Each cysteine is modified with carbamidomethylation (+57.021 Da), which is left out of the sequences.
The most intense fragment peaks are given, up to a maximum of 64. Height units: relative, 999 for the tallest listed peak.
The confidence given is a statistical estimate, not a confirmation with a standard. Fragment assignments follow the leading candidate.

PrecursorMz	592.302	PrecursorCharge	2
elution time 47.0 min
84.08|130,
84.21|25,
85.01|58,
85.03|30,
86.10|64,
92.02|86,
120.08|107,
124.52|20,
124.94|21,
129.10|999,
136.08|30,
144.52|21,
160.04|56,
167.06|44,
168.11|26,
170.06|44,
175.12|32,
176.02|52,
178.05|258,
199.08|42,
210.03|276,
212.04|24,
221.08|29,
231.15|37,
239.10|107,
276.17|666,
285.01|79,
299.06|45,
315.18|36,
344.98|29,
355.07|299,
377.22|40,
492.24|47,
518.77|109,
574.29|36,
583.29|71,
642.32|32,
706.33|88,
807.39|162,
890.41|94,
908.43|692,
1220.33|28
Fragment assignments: 84.08: imm K-NH3; 120.08: imm F; 175.12: y1; 276.17: b2; 377.22: b3; 492.24: y4; 518.77: y9++; 574.29: y5-NH3; 583.29: precursor-H2O++; 706.33: y6; 807.39: y7; 890.41: b8-H2O; 908.43: b8
Possible identities:
* FKTTDVTDTR	secure
Calculated monoisotopic mass: 1182.5881 Da
From protein: ATP-dependent RNA helicase me31b (me31B, P23128)
Location: 47-56
Observed mass: 1182.589 Da
Stretches of unproven order: D5-V6, T7-D8

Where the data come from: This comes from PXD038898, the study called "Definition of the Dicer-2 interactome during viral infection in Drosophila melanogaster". The sample was obtained from Drosophila melanogaster. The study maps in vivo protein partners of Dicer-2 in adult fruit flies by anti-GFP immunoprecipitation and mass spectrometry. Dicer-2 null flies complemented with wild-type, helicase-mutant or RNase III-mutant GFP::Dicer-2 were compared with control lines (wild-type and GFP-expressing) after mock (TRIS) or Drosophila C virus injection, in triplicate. Experimental condition: material: whole adult flies; extract: anti-GFP immunoprecipitate. Protein cleavage by trypsin. Mass spectrometer: Q Exactive.